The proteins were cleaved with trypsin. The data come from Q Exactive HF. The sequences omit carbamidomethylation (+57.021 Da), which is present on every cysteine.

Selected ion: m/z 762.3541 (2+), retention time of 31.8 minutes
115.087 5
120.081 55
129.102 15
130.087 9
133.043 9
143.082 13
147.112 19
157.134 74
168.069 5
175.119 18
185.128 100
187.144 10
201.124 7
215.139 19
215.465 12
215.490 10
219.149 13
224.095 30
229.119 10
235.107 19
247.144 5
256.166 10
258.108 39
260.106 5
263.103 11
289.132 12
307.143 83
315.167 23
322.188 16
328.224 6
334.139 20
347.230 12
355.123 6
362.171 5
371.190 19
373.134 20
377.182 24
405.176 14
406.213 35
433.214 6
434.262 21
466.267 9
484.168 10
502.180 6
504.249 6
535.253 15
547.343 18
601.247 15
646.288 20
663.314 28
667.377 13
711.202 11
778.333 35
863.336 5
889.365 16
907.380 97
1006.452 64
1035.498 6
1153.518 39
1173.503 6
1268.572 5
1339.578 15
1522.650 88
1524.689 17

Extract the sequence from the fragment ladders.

With m/z 762.3541 and charge 2+, the precursor has a neutral mass of 1522.694 Da.

From a start of water plus a proton (19.018), the y ions read from the C-terminal end:
y1 147.112: +128.094 = K
y2 307.143: +160.031 = C(+57.02)
y3 406.213: +99.070 = V
y4 535.253: +129.040 = E
y5 663.314: +128.061 = Q
y6 778.333: +115.019 = D
y7 907.380: +129.047 = E
y8 1006.452: +99.072 = V
y9 1153.518: +147.066 = F
y 1339.578: +186.060 = maybe W, or A + D, or E + G; order not shown
Whole peptide (MH+) minus the last y ion: 184.12 = maybe A + L/I; order not shown

b ladder as read from the N-terminus, with a proton (1.007) as the base:
b2 185.128: +184.121 = maybe A + L/I; order not shown
b3 256.166: +71.038 = A
b4 371.190: +115.024 = D

These singly charged ions give only part of the sequence: <184.121>ADFVEDQEVCK.

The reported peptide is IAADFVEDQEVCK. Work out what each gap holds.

The gap of 184.121 is IA, calculated 184.121.
Peptide mass: 1522.697 Da (calculated).

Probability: 0.99
Peaks accounted for:
internal-AA-CO 115.087
F immonium 120.081
y1-H2O 129.102
y1-NH3 130.087
C(cam) immonium 133.043
internal-AA 143.082
y1 147.112
a2 157.134
b2 185.128
internal-VE-CO 201.124
internal-FV-CO 219.149
internal-VE 229.119
internal-DF-CO 235.107
internal-FV 247.144
b3 256.166
internal-QE 258.108
internal-VC 260.106
internal-DF 263.103
y2-H2O 289.132
y2 307.143
internal-ADF 334.139
internal-EDQ-H2O 355.123
internal-DFV 362.171
b4 371.190
internal-EDQ 373.134
internal-AADF 405.176
y3 406.213
internal-EDQE 502.180
y4 535.253
y5-NH3 646.288
y5 663.314
y6 778.333
y7-H2O 889.365
y7 907.380
y8 1006.452
y9 1153.518
y11 1339.578